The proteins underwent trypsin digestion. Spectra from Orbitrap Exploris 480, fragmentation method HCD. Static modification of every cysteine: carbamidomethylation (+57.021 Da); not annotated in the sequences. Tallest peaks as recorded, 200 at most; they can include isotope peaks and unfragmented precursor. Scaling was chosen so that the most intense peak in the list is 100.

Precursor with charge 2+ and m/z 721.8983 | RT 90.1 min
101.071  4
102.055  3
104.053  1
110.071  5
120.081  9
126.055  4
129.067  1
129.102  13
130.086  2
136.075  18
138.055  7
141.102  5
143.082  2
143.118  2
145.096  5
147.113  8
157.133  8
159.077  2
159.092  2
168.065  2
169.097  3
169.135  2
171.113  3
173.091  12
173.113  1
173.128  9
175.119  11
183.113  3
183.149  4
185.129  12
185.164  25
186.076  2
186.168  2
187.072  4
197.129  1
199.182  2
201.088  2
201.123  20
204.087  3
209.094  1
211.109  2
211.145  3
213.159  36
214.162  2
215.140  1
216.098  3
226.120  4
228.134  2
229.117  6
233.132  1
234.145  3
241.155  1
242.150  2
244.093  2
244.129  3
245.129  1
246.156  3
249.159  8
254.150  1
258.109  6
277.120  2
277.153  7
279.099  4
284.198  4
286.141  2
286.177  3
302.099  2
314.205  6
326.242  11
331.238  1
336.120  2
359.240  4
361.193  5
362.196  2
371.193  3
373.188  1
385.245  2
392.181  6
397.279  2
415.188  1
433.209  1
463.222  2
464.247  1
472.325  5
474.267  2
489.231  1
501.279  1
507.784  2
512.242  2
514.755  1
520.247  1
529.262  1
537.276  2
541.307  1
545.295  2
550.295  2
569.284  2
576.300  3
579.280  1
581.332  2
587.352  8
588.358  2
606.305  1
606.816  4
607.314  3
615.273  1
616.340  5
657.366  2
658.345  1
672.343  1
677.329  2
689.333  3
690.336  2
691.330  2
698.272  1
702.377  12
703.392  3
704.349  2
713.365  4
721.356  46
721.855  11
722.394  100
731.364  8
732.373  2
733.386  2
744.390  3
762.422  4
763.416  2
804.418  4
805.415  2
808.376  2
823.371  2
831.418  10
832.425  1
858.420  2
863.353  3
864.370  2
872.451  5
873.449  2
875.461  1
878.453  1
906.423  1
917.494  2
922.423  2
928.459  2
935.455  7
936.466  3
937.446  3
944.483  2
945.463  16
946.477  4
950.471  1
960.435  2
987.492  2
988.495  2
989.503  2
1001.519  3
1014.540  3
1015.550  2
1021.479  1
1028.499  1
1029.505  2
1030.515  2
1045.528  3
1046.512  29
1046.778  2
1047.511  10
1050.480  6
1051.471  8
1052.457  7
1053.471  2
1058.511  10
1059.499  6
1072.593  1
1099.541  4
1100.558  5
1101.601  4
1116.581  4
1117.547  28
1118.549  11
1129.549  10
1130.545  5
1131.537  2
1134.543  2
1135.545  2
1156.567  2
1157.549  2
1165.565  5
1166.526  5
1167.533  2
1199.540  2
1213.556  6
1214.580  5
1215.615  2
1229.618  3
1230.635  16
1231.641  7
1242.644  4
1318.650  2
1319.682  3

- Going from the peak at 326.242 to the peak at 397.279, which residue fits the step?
  A gap of 71.037 fits alanine (A), residue mass 71.037.

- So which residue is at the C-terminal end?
  Residue: arginine (R).

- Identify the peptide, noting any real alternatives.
  LVIATNEN[Deamidated]DILAR (0.99)

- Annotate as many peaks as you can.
  b2 213.16, y9 1046.51, y10 1117.55, a2 185.16, y11 1230.64, y8 945.46, y6 702.38, y1 175.12, b3 326.24, y10 isotope 1118.55, y9 isotope 1047.51, y7 831.42, y5 587.35, y11 isotope 1231.64, y4 472.33, int. VIA 284.20, y11-H2O++ 606.82, y3 359.24, y10-H2O 1099.54, int. IAT 286.18, y2 246.16, y11-H2O++ isotope 607.31, immonium E 102.06, b4 397.28, a2 isotope 186.17, b2 isotope 214.16, int. VIAT 385.25, y5 isotope 588.36, y9-H2O 1028.50, y7 isotope 832.43, y9-H2O++ 514.76

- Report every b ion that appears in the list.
  b2, b3 and b4.

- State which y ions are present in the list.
  y1, y2, y3, y4, y5, y6, y7, y8, y9, y10 and y11.

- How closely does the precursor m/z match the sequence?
  Error in ppm: +3.0 (calculated m/z 721.8961).